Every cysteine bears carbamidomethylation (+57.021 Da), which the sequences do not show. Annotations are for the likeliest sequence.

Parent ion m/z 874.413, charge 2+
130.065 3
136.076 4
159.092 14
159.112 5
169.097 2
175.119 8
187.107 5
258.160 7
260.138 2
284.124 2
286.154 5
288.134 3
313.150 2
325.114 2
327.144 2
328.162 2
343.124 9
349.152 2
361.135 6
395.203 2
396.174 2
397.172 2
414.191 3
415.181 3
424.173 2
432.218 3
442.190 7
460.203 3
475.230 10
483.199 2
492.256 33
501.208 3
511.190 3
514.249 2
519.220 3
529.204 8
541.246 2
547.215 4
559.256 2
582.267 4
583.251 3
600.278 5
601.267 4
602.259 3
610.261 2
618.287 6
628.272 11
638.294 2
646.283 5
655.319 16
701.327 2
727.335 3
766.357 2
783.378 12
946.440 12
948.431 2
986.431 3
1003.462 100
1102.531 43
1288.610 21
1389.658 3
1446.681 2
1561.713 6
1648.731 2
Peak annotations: y1 +R = 175.119 | y3 +GY = 395.203 | y4 +P = 492.256 | y5 +Y = 655.319 | y6 +Q = 783.378 | y7 +Y = 946.440 | y8 +G = 1003.462 | y9 +V = 1102.531 | y10 +W = 1288.610 | y11 +T = 1389.658 | y12 +G = 1446.681 | y13 +S[+27.9949] = 1561.713 | y14 +S = 1648.731 | b2 +VS = 187.107 | b5 +S[+27.9949]GT = 460.203 | b6 +W = 646.283 | y4-17 = 475.230 | y5-17 = 638.294 | y6-17 = 766.357 | y8-17 = 986.431 | b2-18 = 169.097 | b3-18 = 284.124 | b5-18 = 442.190 | b6-18 = 628.272 | b7-18 = 727.335 | a2 = 159.112 | a6 = 618.287 | int. WV-28 = 258.160 | int. TW-28 = 260.138 | int. WV = 286.154 | int. TW = 288.134 | int. GYQ = 349.152 | int. SS[+27.9949]GT = 361.135 | Y immonium = 136.076 | W immonium = 159.092
Proposed peptide: VSS[+27.9949]GTWVGYQYPGYR
Assignment confidence: 0.90
Elemental formula: C81H110N20O24 | Calculated mass: 1746.8002 Da | Bonds covered: 13 of 14 | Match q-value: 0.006

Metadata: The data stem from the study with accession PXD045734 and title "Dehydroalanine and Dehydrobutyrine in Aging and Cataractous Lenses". Origin (species): Homo sapiens. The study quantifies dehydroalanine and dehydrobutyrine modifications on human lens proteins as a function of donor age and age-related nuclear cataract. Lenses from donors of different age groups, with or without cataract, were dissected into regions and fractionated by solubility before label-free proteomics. The sample: material: lens fiber cells; extract: urea-insoluble fraction; lens region: inner nucleus. The digestion used trypsin. The spectra come from Q Exactive, and fragmentation was by HCD.